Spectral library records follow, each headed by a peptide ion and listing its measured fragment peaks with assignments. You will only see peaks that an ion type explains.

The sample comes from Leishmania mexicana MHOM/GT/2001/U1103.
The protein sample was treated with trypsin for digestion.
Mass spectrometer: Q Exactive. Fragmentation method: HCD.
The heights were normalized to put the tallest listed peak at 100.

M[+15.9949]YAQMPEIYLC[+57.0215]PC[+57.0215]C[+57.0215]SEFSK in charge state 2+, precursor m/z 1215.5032
    199.107 / 9 <int PE-28>
    200.102 / 17 <int AQ>
    227.102 / 31 <int PE>
    234.145 / 8 <y2>
    247.107 / 24 <b2-64>
    258.090 / 19 <int C[+57.0215]P>
    277.154 / 7 <int IY>
    283.111 / 55 <a2>
    311.106 / 86 <b2>
    318.144 / 24 <b3-64>
    331.142 / 7 <int AQM>
    340.187 / 31 <int PEI>
    358.143 / 4 <int MPE>
    363.165 / 9 <int YAQ>
    381.214 / 9 <y3>
    382.143 / 79 <b3>
    418.121 / 27 <int C[+57.0215]PC[+57.0215]>
    437.187 / 10 <int YLC[+57.0215]>
    446.206 / 13 <b4-64>
    503.250 / 13 <int PEIY>
    510.199 / 35 <b4>
    577.241 / 10 <b5-64>
    597.287 / 14 <y5>
    616.331 / 8 <int PEIYL>
    634.196 / 21 <int PC[+57.0215]C[+57.0215]SE>
    641.241 / 9 <b5>
    757.317 / 18 <y6>
    781.263 / 12 <int PC[+57.0215]C[+57.0215]SEF>
    917.347 / 9 <y7>
    996.386 / 12 <y8-18>
    1014.401 / 100 <y8>
    1174.432 / 42 <y9>
    1450.587 / 15 <y11>
    1789.759 / 28 <y14>
Confidence in the match: 0.99

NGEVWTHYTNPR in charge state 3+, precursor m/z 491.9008
    187.071 / 7 <int GE>
    201.123 / 8 <int EV-28>
    221.103 / 4 <int TH-18>
    229.117 / 3 <int EV>
    239.114 / 19 <int TH>
    255.145 / 21 <y2-17>
    258.161 / 4 <int VW-28>
    272.172 / 20 <y2>
    284.087 / 5 <b3-17>
    286.153 / 5 <int VW>
    288.134 / 3 <int WT>
    369.188 / 8 <y3-17>
    386.215 / 10 <y3>
    394.196 / 28 <y6^2>
    402.176 / 6 <int THY>
    407.182 / 4 <int WTH-18>
    425.193 / 4 <int WTH>
    444.720 / 11 <y7^2>
    487.262 / 48 <y4>
    516.220 / 3 <int HYTN>
    529.246 / 9 <y8-17^2>
    537.760 / 5 <y8^2>
    632.316 / 5 <y5-18>
    650.325 / 100 <y5>
    770.354 / 3 <y6-17>
    787.385 / 50 <y6>
    870.423 / 3 <y7-18>
    888.432 / 47 <y7>
    1074.510 / 12 <y8>
Confidence in the match: 0.99

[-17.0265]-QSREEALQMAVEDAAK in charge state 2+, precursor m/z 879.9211
    199.072 / 4 <b2>
    200.139 / 5 <y2-18>
    201.123 / 18 <y2-17>
    203.085 / 4 <int MA>
    218.150 / 45 <y2>
    227.066 / 4 <int ED-18>
    229.118 / 5 <int VE>
    242.149 / 4 <int LQ>
    245.077 / 9 <int ED>
    289.187 / 38 <y3>
    298.104 / 5 <int EDA-18>
    316.114 / 5 <int EDA>
    331.144 / 8 <int QMA>
    338.147 / 8 <b3-17>
    344.144 / 18 <int VED>
    355.170 / 5 <b3>
    404.213 / 27 <y4>
    415.182 / 8 <int AVED>
    463.222 / 9 <b8^2>
    467.188 / 10 <b4-17>
    515.248 / 4 <y5-18>
    528.743 / 8 <b9^2>
    533.257 / 23 <y5>
    564.262 / 10 <b10^2>
    585.262 / 8 <a5>
    596.228 / 10 <b5-17>
    613.258 / 22 <b5>
    632.324 / 12 <y6>
    667.265 / 26 <b6-17>
    684.294 / 42 <b6>
    703.362 / 8 <y7>
    769.387 / 15 <a7>
    780.345 / 4 <b7-17>
    797.377 / 37 <b7>
    834.408 / 8 <y8>
    925.436 / 100 <b8>
    1028.476 / 23 <a9>
    1056.482 / 39 <b9>
    1110.490 / 4 <b10-17>
    1127.515 / 73 <b10>
    1226.581 / 25 <b11>
    1327.638 / 16 <a12>
    1355.629 / 17 <b12>
    1470.651 / 86 <b13>
    1541.681 / 16 <b14>
    1612.721 / 13 <b15>
Confidence in the match: 0.99

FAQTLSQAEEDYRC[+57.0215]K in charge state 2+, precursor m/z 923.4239
    191.118 / 20 <a2>
    197.128 / 3 <int TL-18>
    200.102 / 5 <int AQ>
    201.124 / 4 <int LS>
    212.103 / 23 <int QT-18>
    215.139 / 6 <int TL>
    216.097 / 6 <int SQ>
    219.113 / 24 <b2>
    230.114 / 7 <int QT>
    283.139 / 5 <int AQT-18>
    301.149 / 4 <int AQT>
    307.144 / 5 <y2>
    347.171 / 26 <b3>
    430.208 / 23 <b4-18>
    448.216 / 14 <b4>
    543.297 / 4 <b5-18>
    626.308 / 75 <y4>
    741.338 / 20 <y5>
    870.370 / 16 <y6>
    999.420 / 24 <y7>
    1070.451 / 52 <y8>
    1181.478 / 6 <y9-17>
    1198.516 / 22 <y9>
    1267.530 / 15 <y10-18>
    1268.517 / 14 <y10-17>
    1285.549 / 100 <y10>
    1398.631 / 32 <y11>
    1499.677 / 35 <y12>
Confidence in the match: 0.99

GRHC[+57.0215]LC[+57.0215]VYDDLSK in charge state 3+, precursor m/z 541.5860
    197.103 / 24 <b2-17>
    201.123 / 9 <int LS>
    214.130 / 39 <b2>
    216.134 / 18 <y2-18>
    232.111 / 49 <int C[+57.0215]V-28>
    234.145 / 84 <y2>
    246.126 / 10 <int C[+57.0215]L-28>
    256.112 / 37 <b4^2>
    260.106 / 23 <int C[+57.0215]V>
    274.122 / 17 <int C[+57.0215]L>
    279.097 / 25 <int YD>
    312.654 / 26 <b5^2>
    323.190 / 8 <a3>
    334.165 / 8 <b3-17>
    344.145 / 8 <int DDL>
    347.230 / 39 <y3>
    351.188 / 75 <b3>
    392.671 / 30 <b6^2>
    394.125 / 100 <int YDD>
    420.210 / 40 <y7^2>
    442.206 / 9 <b7^2>
    462.256 / 29 <y4>
    483.224 / 29 <a4>
    493.191 / 18 <int VYDD>
    511.219 / 97 <b4>
    577.282 / 53 <y5>
    596.308 / 70 <a5>
    624.304 / 73 <b5>
    740.343 / 72 <y6>
    756.341 / 27 <a6>
    784.338 / 37 <b6>
    839.411 / 26 <y7>
    855.404 / 35 <a7>
    883.399 / 25 <b7>
    999.439 / 18 <y8>
    1276.529 / 17 <b10>
Confidence in the match: 0.99

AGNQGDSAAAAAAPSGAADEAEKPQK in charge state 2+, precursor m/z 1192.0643
    226.082 / 7 <b3-17>
    240.135 / 10 <int AAP>
    243.109 / 37 <b3>
    258.145 / 6 <y2-17>
    313.150 / 13 <int APSG>
    372.224 / 75 <y3>
    384.189 / 14 <int PSGAA>
    499.212 / 31 <int PSGAAD>
    500.322 / 45 <y4>
    543.207 / 10 <b6>
    683.269 / 8 <b8-18>
    684.262 / 28 <b8-17>
    700.398 / 16 <y6>
    772.324 / 13 <b9>
    829.454 / 13 <y7>
    1015.512 / 13 <y9>
    1327.644 / 100 <y13>
    1398.689 / 28 <y14>
    1399.683 / 29 <y14+i>
    1469.704 / 30 <y15>
    1540.752 / 15 <y16>
    1611.791 / 14 <y17>
    1612.800 / 26 <y17+i>
    1682.833 / 14 <y18>
Confidence in the match: 0.99